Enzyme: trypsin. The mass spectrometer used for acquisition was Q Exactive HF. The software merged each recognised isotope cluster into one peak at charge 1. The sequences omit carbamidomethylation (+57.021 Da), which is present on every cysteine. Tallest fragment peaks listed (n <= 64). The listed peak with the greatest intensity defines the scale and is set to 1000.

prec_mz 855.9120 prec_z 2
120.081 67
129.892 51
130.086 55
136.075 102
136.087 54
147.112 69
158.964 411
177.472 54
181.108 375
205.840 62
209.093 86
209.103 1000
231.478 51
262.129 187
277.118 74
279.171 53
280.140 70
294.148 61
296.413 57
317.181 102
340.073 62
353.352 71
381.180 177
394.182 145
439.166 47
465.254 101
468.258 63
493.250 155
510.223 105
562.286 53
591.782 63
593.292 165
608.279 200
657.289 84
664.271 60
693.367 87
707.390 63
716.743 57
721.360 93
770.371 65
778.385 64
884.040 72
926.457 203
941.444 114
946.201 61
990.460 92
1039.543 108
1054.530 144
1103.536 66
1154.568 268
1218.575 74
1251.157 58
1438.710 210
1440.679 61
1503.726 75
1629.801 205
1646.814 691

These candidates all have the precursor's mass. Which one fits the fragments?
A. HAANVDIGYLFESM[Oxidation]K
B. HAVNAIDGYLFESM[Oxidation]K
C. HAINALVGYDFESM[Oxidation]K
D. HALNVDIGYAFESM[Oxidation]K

A.

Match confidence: high
Ions assigned:
mz,ion
120.081,immonium F
130.086,y1-NH3
136.075,immonium Y
147.112,y1
181.108,a2
209.103,b2
262.129,b3-H2O
277.118,y2-NH3
280.140,b3
294.148,y2
317.181,y3-CH4SO
381.180,y3
394.182,b4
465.254,a5
493.250,b5
510.223,y4
593.292,y5-CH4SO
608.279,b6
657.289,y5
693.367,a7
721.360,b7
770.371,y6
778.385,b8
926.457,y8-CH4SO
941.444,b9
990.460,y8
1039.543,y9-CH4SO
1054.530,b10
1103.536,y9
1154.568,y10-CH4SO
1218.575,y10
1438.710,y13-CH4SO